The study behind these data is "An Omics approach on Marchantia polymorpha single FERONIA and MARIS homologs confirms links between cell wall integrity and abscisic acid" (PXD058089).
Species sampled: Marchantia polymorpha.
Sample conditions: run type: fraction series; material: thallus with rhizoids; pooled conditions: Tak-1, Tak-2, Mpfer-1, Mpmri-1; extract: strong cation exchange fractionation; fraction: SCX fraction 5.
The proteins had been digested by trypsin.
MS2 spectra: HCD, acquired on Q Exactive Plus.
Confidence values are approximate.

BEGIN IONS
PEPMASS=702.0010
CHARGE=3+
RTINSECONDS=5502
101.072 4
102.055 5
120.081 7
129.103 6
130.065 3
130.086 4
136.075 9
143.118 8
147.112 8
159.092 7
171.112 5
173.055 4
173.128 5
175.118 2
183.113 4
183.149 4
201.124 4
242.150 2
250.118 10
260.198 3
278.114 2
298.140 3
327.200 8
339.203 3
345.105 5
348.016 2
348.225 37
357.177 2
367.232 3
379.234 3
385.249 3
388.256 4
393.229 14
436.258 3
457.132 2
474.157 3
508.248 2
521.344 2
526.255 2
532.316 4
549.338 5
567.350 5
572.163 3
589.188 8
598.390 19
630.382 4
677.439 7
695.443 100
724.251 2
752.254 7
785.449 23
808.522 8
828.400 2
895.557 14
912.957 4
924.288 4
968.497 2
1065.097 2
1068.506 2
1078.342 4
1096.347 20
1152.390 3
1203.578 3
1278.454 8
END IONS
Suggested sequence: WGDDDYGDGDLSLPPLAGLK
Estimated confidence: very high
Mods: none
Explained intensity: 68%
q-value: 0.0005
Measured neutral mass: 2102.981 Da
Order taken from the database: W1-D4, G7-D8, G9-D10, P15-L16, A17-G18
Ion assignments: 147.112 y1+, 260.198 y2+, 388.256 y4+, 598.390 y6+, 695.443 y7+, 348.225 y7++, 808.522 y8+, 895.557 y9+, 474.157 b4+, 589.188 b5+, 752.254 b6+, 924.288 b8+, 1096.347 b10+, 129.103 y1-H2O+, 130.086 y1-NH3+, 1078.342 b10-H2O+, 1278.454 b12-H2O+, 724.251 a6+, 143.118 internal GL-CO, 171.112 internal GL, 173.055 internal GD, 173.128 internal LS-CO, 183.113 internal LS-H2O, 201.124 internal LS, 242.150 internal LAG, 339.203 internal PLAG, 345.105 internal GDGD, 379.234 internal PPLA, 549.338 internal PPLAGL, 136.075 Imm-Y, 159.092 Imm-W